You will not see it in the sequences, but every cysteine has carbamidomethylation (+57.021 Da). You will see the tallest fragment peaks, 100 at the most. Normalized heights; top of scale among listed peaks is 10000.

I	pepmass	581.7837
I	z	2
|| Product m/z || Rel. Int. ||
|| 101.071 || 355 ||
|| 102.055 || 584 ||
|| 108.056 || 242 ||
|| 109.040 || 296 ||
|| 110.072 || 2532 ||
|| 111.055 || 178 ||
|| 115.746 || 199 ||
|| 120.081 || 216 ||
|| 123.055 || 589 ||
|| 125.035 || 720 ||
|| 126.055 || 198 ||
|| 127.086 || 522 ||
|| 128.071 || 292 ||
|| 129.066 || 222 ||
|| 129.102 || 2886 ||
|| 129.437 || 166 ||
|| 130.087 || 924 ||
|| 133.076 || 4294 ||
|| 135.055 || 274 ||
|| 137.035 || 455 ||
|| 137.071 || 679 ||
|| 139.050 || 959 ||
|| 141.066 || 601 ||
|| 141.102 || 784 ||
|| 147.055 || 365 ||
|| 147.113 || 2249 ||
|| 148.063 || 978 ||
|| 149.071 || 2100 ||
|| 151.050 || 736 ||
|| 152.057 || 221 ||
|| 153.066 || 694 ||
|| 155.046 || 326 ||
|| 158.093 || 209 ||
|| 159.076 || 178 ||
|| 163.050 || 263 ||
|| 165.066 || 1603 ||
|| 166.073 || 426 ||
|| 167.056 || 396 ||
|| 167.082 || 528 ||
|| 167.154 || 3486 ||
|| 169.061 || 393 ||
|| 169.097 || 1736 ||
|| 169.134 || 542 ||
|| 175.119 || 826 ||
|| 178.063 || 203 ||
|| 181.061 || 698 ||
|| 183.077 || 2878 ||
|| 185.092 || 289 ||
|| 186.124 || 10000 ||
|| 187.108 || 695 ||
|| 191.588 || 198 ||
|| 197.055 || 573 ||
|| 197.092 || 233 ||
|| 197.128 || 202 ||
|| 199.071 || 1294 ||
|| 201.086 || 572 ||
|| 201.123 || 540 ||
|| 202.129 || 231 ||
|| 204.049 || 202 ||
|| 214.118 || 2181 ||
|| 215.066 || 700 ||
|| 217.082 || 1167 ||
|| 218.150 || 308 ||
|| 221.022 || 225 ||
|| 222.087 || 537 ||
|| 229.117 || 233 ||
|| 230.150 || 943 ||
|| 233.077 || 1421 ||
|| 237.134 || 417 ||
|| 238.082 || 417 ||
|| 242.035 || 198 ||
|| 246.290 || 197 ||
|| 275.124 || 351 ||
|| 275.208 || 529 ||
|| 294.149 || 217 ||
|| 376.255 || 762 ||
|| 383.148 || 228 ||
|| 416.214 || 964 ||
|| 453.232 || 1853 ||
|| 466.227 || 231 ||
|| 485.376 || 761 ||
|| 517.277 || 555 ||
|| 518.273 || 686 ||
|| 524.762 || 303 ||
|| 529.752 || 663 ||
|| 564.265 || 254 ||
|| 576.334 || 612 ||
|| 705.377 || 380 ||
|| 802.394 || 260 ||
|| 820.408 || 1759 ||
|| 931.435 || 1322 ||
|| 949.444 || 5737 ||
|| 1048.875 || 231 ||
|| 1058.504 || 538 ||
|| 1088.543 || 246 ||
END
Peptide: NVEDEAETKK
Conf.: 99%
Not ruled out: none close
Monoisotopic mass: 1161.5513 Da
Precursor error: +1.3 ppm
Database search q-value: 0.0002
Precursor neutral mass: 1161.553 Da
Residues the ladder does not order: A6-E7
Fragment annotation: 147.113 [y(1)]; 275.208 [y(2)]; 376.255 [y(3)]; 576.334 [y(5)]; 705.377 [y(6)]; 820.408 [y(7)]; 949.444 [y(8)]; 524.762 [y(9) 2+]; 214.118 [b(2)]; 129.102 [y(1)-H2O]; 130.087 [y(1)-NH3]; 802.394 [y(7)-H2O]; 931.435 [y(8)-H2O]; 466.227 [y(8)-H2O 2+]; 197.092 [b(2)-NH3]; 186.124 [a(2)]; 102.055 [Imm-E]

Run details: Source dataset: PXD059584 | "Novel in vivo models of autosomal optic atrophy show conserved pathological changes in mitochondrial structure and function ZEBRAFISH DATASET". The specimen is from Danio rerio. Recorded for this sample: material: larval heads. Digestion protease: trypsin. The instrument was Q Exactive. Multiply charged fragments may be listed at their singly charged m/z, since the data were charge-deconvoluted.